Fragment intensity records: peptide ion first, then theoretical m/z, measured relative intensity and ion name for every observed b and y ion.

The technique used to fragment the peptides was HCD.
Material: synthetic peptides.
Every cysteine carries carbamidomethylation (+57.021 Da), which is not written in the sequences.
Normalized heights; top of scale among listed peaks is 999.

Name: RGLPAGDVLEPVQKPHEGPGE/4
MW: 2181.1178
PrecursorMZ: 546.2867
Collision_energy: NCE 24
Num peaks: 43
148.060 26 y1
205.082 4 y2
212.637 188 b4++
214.130 4 b2
248.156 65 b5++
276.666 35 b6++
302.135 21 y3
327.214 272 b3
334.180 105 b7++
359.156 24 y4
383.714 80 b8++
392.200 19 y11+++
424.267 3 b4
440.256 36 b9++
472.909 30 y13+++
488.199 13 y5
489.736 11 y9++
495.304 208 b5
504.777 15 b10++
505.932 69 y14+++
539.270 14 y10++
544.274 5 y15+++
552.325 123 b6
587.796 848 y11++
619.311 20 y18+++
627.671 8 b18+++
652.318 320 y12++
667.352 761 b7
679.029 31 b20+++
708.859 999 y13++
722.310 58 y7
758.394 177 y14++
766.421 226 b8
815.907 79 y15++
844.418 176 y16++
850.405 25 y8
879.505 33 b9
879.936 30 y17++
978.464 25 y9
1008.547 10 b10
1077.532 5 y10
1174.585 51 y11
1303.628 4 y12

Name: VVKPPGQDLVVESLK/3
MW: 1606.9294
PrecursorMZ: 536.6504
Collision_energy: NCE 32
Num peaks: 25
147.113 53 y1
199.144 152 b2
260.197 25 y2
337.708 6 y6++
347.229 92 y3
411.229 55 b8++
424.292 10 b4
467.771 19 b9++
476.271 85 y4
575.340 272 y5
578.366 12 b6
592.830 66 y11++
641.356 999 y12++
674.408 272 y6
705.404 659 y13++
706.425 27 b7
754.938 69 y14++
787.492 83 y7
821.452 103 b8
902.519 89 y8
934.536 55 b9
1033.604 8 b10
1087.599 19 y10
1184.652 131 y11
1281.705 53 y12

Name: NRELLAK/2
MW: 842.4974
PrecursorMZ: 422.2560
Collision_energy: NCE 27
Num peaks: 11
147.113 743 y1
218.150 428 y2
257.143 14 b4++
271.151 25 b2
331.234 54 y3
400.194 89 b3
444.318 22 y4
513.278 433 b4
573.361 23 y5
626.362 879 b5
697.399 999 b6